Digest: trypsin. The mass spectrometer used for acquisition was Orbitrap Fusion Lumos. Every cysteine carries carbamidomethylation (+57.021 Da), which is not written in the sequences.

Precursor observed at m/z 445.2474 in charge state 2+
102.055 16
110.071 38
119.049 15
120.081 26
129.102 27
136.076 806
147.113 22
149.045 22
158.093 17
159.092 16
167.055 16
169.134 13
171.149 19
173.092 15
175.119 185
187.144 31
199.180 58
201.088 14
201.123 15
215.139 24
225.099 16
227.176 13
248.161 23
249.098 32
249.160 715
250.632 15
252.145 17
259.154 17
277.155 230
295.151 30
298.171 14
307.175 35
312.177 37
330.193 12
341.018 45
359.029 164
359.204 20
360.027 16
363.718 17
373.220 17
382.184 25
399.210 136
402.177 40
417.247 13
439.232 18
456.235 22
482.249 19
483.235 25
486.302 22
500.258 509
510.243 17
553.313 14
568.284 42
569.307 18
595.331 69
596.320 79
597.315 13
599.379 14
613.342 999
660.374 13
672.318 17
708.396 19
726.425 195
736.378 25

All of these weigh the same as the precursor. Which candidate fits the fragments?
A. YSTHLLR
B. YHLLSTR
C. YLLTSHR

Option C.

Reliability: high
Annotated peaks: 110.071 imm(H), 136.076 imm(Y), 158.093 y1-NH3+, 175.119 y1+, 187.144 int. LT-CO, 199.180 int. LL-CO, 215.139 int. LT, 225.099 int. SH, 227.176 int. LL, 249.160 a2+, 250.632 y4++, 277.155 b2+, 295.151 y2-NH3+, 298.171 y5-H2O++, 307.175 y5++, 312.177 y2+, 363.718 y6++, 382.184 y3-NH3+, 399.210 y3+, 439.232 int. LTSH, 482.249 y4-H2O+, 483.235 y4-NH3+, 500.258 y4+, 595.331 y5-H2O+, 596.320 y5-NH3+, 613.342 y5+, 726.425 y6+